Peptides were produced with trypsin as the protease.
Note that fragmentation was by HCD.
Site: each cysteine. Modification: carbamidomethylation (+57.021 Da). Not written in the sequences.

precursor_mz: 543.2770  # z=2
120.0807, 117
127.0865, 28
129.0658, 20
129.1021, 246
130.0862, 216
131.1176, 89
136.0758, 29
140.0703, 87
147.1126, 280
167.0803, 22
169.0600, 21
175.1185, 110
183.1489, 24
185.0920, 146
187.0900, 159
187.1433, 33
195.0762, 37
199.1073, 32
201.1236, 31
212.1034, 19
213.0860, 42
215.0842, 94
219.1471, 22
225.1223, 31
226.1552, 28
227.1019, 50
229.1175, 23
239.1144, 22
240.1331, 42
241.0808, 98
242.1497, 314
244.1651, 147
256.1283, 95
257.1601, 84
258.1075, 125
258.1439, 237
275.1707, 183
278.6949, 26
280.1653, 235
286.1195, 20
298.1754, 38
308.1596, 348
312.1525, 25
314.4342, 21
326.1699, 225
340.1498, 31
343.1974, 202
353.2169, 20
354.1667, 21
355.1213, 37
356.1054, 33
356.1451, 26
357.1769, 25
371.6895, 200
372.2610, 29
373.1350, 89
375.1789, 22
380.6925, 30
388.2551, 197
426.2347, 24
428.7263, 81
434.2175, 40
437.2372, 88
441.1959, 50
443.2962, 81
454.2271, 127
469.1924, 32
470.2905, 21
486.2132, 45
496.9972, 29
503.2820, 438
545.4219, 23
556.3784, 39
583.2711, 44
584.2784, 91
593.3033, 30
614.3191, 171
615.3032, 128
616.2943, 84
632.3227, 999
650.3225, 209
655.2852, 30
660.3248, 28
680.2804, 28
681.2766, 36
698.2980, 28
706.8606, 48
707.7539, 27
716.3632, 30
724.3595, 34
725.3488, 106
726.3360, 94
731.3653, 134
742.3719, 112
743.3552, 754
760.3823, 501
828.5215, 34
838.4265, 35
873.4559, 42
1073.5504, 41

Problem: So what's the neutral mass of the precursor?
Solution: Applying (m/z − 1.00728) × 2 yields 1084.539 Da.

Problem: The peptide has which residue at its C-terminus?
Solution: Lysine (K).

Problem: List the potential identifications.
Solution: [-17.0265]-QTLQEDLQK
Est. probability: 99%

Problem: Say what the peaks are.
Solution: 129.1021: y1-H2O, 130.0862: y1-NH3, 147.1126: y1, 185.0920: a2, 195.0762: b2-H2O, 201.1236: internal-DL-CO, 213.0860: b2, 229.1175: internal-DL, 242.1497: internal-LQ, 257.1601: y2-H2O, 258.1075: internal-QE, 258.1439: y2-NH3, 275.1707: y2, 298.1754: a3, 308.1596: b3-H2O, 326.1699: b3, 343.1974: internal-TLQ, 355.1213: internal-QED-H2O, 357.1769: internal-DLQ, 371.6895: y6-H2O^2, 373.1350: internal-QED, 380.6925: y6^2, 388.2551: y3, 426.2347: a4, 428.7263: y7-NH3^2, 437.2372: y7^2, 454.2271: b4, 503.2820: y4, 583.2711: b5, 614.3191: y5-H2O, 615.3032: y5-NH3, 632.3227: y5, 680.2804: b6-H2O, 681.2766: b6-NH3, 698.2980: b6, 742.3719: y6-H2O, 743.3552: y6-NH3, 760.3823: y6